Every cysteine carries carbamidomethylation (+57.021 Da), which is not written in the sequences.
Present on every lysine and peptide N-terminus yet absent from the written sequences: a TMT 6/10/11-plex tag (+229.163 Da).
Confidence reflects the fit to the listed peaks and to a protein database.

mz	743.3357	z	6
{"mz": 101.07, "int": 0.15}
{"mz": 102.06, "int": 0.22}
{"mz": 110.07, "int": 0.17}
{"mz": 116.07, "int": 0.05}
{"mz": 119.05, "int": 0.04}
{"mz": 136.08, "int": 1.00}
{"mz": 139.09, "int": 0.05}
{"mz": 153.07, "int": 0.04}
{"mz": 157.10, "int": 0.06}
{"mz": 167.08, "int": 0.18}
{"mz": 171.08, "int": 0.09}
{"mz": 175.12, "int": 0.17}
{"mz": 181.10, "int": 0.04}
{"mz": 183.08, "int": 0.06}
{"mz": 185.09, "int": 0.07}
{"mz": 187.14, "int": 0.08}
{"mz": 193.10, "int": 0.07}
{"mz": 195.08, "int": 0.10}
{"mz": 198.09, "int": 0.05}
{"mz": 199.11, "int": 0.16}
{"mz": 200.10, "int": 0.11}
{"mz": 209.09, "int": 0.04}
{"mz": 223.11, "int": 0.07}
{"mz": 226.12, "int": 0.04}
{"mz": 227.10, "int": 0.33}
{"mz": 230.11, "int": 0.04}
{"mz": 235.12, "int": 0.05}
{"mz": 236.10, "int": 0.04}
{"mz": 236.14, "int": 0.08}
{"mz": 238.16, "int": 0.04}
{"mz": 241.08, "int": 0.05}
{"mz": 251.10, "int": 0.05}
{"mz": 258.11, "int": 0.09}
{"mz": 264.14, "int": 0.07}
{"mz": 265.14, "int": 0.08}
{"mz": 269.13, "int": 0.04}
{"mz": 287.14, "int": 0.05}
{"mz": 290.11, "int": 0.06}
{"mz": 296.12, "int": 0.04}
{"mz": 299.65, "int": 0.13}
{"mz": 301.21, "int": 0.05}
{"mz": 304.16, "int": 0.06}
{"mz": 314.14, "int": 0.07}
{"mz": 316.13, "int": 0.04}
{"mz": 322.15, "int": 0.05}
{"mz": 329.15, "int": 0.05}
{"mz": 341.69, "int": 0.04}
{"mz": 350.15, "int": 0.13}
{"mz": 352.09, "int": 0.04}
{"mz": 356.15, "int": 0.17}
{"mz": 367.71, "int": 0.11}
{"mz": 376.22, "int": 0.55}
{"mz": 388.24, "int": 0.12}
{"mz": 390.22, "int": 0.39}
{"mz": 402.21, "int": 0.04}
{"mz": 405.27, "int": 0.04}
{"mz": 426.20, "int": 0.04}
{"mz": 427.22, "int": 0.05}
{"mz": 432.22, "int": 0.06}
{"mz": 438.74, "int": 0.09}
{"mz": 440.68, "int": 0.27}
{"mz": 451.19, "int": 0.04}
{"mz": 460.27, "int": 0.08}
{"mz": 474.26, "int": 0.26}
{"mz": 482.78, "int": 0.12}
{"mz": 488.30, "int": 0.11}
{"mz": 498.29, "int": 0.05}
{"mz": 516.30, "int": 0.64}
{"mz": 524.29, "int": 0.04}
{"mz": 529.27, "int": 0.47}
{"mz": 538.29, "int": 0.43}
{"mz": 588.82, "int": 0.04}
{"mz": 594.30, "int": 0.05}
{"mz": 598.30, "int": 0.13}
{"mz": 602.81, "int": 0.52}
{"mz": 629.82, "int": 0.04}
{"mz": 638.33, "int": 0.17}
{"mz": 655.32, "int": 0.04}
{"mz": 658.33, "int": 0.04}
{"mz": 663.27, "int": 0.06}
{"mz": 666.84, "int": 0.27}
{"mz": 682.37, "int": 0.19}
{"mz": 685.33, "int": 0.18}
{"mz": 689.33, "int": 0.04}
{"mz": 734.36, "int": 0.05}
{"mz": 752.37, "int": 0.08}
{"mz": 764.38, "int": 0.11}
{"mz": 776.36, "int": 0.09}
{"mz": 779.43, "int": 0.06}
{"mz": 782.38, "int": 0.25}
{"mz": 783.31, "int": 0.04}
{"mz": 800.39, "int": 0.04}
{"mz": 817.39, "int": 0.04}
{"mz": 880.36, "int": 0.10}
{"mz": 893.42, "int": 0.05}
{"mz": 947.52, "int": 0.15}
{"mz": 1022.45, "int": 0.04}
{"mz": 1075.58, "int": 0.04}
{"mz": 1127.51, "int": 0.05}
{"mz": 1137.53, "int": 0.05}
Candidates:
1. ASQPS[Phospho]PPAQEAGYSTLAQSYTPDHPSELPEEPSS[Phospho]PQER: 90%
Theoretical neutral mass: 4453.9468 Da; Precursor error: +5.3 ppm; Bonds covered: 9 of 37; Taxon: Mus musculus; Residues whose order the peaks leave open: P4-E31, S33-S34
Fragment annotation: imm. Q = 101.07 | imm. E = 102.06 | imm. H = 110.07 | imm. Y = 136.08 | y_1 = 175.12 | EAG internal = 258.11 | y_4²⁺ = 265.14 | y_2-NH3 = 287.14 | TPD-H2O internal = 296.12 | y_5-H3PO4²⁺ = 299.65 | b_1 = 301.21 | y_2 = 304.16 | TPD internal = 314.14 | HPS internal = 322.15 | AQE internal = 329.15 | PDH internal = 350.15 | PSS[Phospho] internal = 352.09 | PEE internal = 356.15 | b_2 = 388.24 | PAQE internal = 426.20 | PSEL internal = 427.22 | y_3 = 432.22 | y_7²⁺ = 440.68 | TPDH internal = 451.19 | a_3 = 488.30 | b_3-H2O = 498.29 | b_3 = 516.30 | y_4 = 529.27 | y_5-H3PO4 = 598.30 | b_5-H3PO4 = 682.37 | y_6-H3PO4 = 685.33 | b_6-H3PO4 = 779.43 | y_7-H3PO4 = 782.38 | y_6 = 783.31 | y_7 = 880.36 | b_8-H3PO4 = 947.52 | b_9-H3PO4 = 1075.58 | y_10-H3PO4 = 1137.53

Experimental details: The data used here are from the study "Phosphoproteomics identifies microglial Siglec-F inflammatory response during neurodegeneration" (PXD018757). Species: Mus musculus. Proteins were subjected to digestion with trypsin. Acquired with HCD fragmentation.